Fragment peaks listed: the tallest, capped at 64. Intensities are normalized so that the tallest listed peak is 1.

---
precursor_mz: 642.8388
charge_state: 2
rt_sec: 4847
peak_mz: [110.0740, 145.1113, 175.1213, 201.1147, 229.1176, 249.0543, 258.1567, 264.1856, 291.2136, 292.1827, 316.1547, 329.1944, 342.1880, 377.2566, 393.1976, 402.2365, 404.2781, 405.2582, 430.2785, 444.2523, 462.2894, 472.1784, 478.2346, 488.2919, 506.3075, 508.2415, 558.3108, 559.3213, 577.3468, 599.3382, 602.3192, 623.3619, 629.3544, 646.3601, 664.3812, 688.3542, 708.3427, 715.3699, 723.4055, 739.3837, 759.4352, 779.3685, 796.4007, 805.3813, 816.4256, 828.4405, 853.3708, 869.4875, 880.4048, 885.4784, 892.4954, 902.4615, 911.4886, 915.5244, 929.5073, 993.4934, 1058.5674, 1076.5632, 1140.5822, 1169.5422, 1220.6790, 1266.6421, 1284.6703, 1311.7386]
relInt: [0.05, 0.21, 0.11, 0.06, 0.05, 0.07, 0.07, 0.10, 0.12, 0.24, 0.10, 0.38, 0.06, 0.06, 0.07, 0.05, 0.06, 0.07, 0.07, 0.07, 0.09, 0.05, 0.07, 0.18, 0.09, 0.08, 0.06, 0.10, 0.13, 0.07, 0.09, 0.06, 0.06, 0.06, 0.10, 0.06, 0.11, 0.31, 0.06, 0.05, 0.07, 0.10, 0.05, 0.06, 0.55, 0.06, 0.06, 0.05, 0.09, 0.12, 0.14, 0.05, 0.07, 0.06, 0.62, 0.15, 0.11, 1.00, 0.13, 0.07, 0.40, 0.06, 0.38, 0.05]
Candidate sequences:
  [iTRAQ4plex]-FLTASLDAM[Oxidation]R (50%)
  [iTRAQ4plex]-FLTASIDAM[Oxidation]R (50%)
The I/L forms fit the peaks equally well.
Precursor neutral mass: 1283.663 Da
What each peak is (best match): {"929.5073": "y_9-CH4SO", "816.4256": "y_8-CH4SO", "329.1944": "y_3-CH4SO", "1284.6703": "p", "715.3699": "y_7-CH4SO", "292.1827": "b_1", "145.1113": "tag ion", "488.2919": "b_3-H2O", "993.4934": "y_9", "892.4954": "b_7", "577.3468": "b_4", "708.3427": "y_6", "175.1213": "y_1", "664.3812": "b_5", "264.1856": "a_1", "779.3685": "y_7", "506.3075": "b_3", "880.4048": "y_8", "405.2582": "b_2", "258.1567": "y_2-CH4SO", "393.1976": "y_3", "646.3601": "b_5-H2O"}

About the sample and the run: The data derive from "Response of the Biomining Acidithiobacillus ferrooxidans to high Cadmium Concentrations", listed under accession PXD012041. Origin (species): Acidithiobacillus ferrooxidans ATCC 53993. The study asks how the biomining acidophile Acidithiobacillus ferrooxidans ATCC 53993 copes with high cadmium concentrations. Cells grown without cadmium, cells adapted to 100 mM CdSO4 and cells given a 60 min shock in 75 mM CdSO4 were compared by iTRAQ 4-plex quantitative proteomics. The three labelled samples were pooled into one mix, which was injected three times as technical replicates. Recorded for this sample: strain: ATCC 53993; material: cells; itraq mix: control (114), adapted to 100 mM CdSO4 (115), 60 min shock in 75 mM CdSO4 (116). Cleavage enzyme: trypsin. Spectra were acquired on TripleTOF 5600.